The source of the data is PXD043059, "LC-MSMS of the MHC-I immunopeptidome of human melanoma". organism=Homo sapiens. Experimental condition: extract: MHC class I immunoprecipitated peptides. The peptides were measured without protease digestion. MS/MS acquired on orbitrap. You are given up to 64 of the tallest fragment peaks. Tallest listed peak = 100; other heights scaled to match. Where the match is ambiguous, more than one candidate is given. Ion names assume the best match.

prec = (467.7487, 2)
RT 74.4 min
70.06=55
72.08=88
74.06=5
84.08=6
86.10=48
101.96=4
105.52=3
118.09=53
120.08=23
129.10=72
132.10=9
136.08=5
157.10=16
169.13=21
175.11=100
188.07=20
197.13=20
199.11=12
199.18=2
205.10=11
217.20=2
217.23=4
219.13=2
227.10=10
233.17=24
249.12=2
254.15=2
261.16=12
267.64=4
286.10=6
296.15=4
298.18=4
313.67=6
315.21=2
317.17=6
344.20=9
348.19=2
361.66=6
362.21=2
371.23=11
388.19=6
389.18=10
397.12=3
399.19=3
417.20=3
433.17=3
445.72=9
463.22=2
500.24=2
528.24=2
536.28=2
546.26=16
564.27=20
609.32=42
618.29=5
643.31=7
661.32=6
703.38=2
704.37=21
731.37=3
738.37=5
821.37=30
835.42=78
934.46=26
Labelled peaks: 118.09 -> y1 +V | 175.11 -> y2 +G | 371.23 -> y4 +PV | 261.16 -> b2 +FL | 348.19 -> b3 +S | 463.22 -> b4 +D | 564.27 -> b5 +T | 661.32 -> b6 +P | 157.10 -> y2-H2O | 546.26 -> b5-H2O | 643.31 -> b6-H2O | 233.17 -> a2 | 536.28 -> a5 | 169.13 -> internal-PV-CO | 197.13 -> internal-PV | 199.11 -> internal-TP | 254.15 -> internal-PVG | 298.18 -> internal-TPV | 70.06 -> imm. P | 72.08 -> imm. V | 74.06 -> imm. T | 86.10 -> imm. L/I | 120.08 -> imm. F
What it could be:
#1 FLSDTPVGV (near certain, 99%)
Chemical formula: C43H67N9O14 | Error: +2.2 ppm | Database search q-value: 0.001 | Organism: Homo sapiens | Precursor neutral mass: 933.483 Da | Residues the ladder does not order: F1-L2